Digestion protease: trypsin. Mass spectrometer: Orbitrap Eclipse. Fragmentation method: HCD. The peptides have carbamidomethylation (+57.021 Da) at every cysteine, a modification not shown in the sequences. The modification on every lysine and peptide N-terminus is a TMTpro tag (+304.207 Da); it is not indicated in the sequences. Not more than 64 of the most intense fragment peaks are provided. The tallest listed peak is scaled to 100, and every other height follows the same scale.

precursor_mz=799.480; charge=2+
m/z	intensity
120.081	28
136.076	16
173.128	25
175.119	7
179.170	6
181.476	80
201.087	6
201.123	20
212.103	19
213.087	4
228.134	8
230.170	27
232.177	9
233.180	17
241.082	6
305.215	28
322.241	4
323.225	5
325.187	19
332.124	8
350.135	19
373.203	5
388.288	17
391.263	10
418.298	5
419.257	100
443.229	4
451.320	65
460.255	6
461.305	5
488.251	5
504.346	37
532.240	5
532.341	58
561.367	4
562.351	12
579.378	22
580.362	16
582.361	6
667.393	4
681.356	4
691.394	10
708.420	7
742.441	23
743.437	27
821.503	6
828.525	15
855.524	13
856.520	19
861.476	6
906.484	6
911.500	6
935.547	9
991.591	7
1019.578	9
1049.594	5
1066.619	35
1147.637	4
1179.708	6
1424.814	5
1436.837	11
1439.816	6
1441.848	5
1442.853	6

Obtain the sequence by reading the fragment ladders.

Precursor: m/z 799.480; charge: 2+; neutral mass: 1596.945 Da.

From a start of water plus a proton (19.018), the y ions read from the C-terminal end:
y1 451.320: +432.302 = K(+304.21)
y2 579.378: +128.058 = Q
y3 742.441: +163.063 = Y
y4 855.524: +113.083 = L/I
y6 1066.619: +211.095 = a gap that may be N + P (this step gives no order)
y7 1179.708: +113.089 = L/I
Intact peptide (MH+) less the final y ion: 418.24 = N with the terminal +304.21

Starting from a proton (1.007), the b series reads from the N-terminus:
b1 419.257: +418.250 = N with the terminal +304.21
b2 532.341: +113.084 = L/I
b4 743.437: +211.096 = a gap that may be N + P (this step gives no order)
b5 856.520: +113.083 = L/I
b6 1019.578: +163.058 = Y
b7 1147.637: +128.059 = Q
The whole peptide (MH+ - H2O) lies 432.31 above the last b ion, matching K(+304.21)

Together the steps give NL{211.096}LYQK, with each open stretch written as its mass. Read L as L or I.

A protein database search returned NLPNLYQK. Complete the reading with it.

Gap 211.096 -> PN (211.096)
The whole peptide comes to 1596.948 Da, against 1596.945 measured.

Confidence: almost certain, 99%
Fragment assignments: b1+ 419.257, y1+ 451.320, b2+ 532.341, a2+ 504.346, y6+ 1066.619, cleaved tag 305.215, b4+ 743.437, y3+ 742.441, y2+ 579.378, int PN 212.103, int LPN 325.187, b5+ 856.520, imm. Y 136.076, a5+ 828.525, y4+ 855.524, y2-NH3+ 562.351, a1+ 391.263, b6+ 1019.578, int NL 228.134, a6+ 991.591, y7+ 1179.708, y6-NH3+ 1049.594, int PNLY 488.251, b7+ 1147.637, y2-H2O+ 561.367